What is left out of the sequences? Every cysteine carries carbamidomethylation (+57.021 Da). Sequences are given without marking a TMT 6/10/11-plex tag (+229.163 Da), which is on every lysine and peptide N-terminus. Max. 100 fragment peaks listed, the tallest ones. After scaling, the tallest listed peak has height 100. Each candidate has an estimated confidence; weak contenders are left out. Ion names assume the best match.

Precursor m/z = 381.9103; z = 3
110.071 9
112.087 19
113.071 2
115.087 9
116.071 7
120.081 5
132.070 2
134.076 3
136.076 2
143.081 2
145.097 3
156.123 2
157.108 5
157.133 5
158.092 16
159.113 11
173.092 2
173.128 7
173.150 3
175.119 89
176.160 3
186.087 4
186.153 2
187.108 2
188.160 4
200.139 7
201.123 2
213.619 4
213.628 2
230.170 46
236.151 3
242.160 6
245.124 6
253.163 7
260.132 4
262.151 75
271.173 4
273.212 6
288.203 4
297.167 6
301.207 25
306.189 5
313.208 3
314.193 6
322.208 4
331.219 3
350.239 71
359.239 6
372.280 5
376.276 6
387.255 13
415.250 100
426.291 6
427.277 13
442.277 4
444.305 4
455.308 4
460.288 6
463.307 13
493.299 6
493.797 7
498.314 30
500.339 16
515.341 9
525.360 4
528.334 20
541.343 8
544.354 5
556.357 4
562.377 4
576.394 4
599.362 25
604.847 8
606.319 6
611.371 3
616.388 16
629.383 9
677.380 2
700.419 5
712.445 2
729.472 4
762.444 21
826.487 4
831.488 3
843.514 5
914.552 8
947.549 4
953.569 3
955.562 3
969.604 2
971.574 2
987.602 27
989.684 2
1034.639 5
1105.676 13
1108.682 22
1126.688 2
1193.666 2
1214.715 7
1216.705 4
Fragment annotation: 175.119: y1 | 331.219: y2 | 444.305: y3 | 515.341: y4 | 616.388: y5 | 729.472: y6 | 843.514: y7 | 301.207: b1 | 415.250: b2 | 528.334: b3 | 629.383: b4 | 700.419: b5 | 969.604: b7 | 157.108: y1-H2O | 158.092: y1-NH3 | 313.208: y2-H2O | 314.193: y2-NH3 | 426.291: y3-H2O | 427.277: y3-NH3 | 498.314: y4-NH3 | 599.362: y5-NH3 | 712.445: y6-NH3 | 826.487: y7-NH3 | 611.371: b4-H2O | 273.212: a1 | 387.255: a2 | 500.339: a3 | 145.097: internal TA-CO | 173.092: internal TA | 442.277: internal TAIR | 112.087: imm. R-NH3 | 230.170: tag ion
Peptide: ANITAIRR (0.99)
Modifications: only the fixed ones
Elemental formula: C46[13C]4H91N16[15N]O13
Theoretical neutral mass: 1142.7087 Da
Precursor mass error: +0.3 ppm
Matched intensity: 50%
From protein: T-complex protein 1 subunit gamma (CCT3, P49368)
Taxon: Homo sapiens
Observed mass: 1142.709 Da
Residues whose order the peaks leave open: none

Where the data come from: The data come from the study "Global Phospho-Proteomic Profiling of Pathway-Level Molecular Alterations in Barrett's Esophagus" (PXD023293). The sample comes from Homo sapiens. Enzyme used for proteolysis: trypsin. MS used: Q Exactive HF-X. Fragment m/z values are singly charged equivalents where a charge could be assigned, and as recorded otherwise.